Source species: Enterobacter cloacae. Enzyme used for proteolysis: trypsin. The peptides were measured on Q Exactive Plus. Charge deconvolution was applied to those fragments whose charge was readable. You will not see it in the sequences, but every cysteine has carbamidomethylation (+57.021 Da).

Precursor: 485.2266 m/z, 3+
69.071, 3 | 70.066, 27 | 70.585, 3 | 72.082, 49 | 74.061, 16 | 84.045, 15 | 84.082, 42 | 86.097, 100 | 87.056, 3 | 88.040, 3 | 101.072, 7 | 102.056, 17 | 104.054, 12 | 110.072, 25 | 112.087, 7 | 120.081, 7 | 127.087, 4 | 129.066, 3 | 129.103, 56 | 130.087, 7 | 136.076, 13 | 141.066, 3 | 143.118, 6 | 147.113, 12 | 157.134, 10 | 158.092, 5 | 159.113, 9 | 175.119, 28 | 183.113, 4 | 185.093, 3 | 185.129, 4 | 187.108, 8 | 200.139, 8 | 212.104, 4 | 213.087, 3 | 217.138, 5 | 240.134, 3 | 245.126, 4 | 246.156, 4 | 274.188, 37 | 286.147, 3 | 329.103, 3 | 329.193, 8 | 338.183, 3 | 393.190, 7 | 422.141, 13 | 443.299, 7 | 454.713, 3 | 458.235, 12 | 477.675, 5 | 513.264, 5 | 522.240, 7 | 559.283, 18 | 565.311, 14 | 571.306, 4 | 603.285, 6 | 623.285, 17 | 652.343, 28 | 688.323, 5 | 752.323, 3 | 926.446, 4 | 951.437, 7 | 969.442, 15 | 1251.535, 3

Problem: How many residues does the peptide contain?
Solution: 12 residues.

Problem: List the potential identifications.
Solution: IAKEEMETEM[+15.9949]AR
Est. probability: 99%

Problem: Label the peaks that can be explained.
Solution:
| m/z | ion |
|---|---|
| 74.061 | Imm-T |
| 84.045 | Imm-E-H2O |
| 84.082 | Imm-K-NH3 |
| 86.097 | Imm-L/I |
| 102.056 | Imm-E |
| 104.054 | Imm-M |
| 112.087 | Imm-R-NH3 |
| 157.134 | a2 |
| 158.092 | y1-NH3 |
| 175.119 | y1 |
| 185.129 | b2 |
| 246.156 | y2 |
| 329.193 | y3-CH4SO |
| 393.190 | y3 |
| 458.235 | y4-CH4SO |
| 522.240 | y4 |
| 559.283 | y5-CH4SO |
| 571.306 | b5 |
| 623.285 | y5 |
| 688.323 | y6-CH4SO |
| 752.323 | y6 |
| 1251.535 | y10-H2O |

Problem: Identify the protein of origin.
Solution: Cysteine desulfurase IscS (iscS, A0AA42QW76), residues 258 to 269.

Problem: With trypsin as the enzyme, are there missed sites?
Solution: 1 in total, after K3.

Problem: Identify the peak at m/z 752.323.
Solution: The peak at m/z 752.323 belongs to y6, i.e. the last 6 residues (ETEMAR), charge 1+.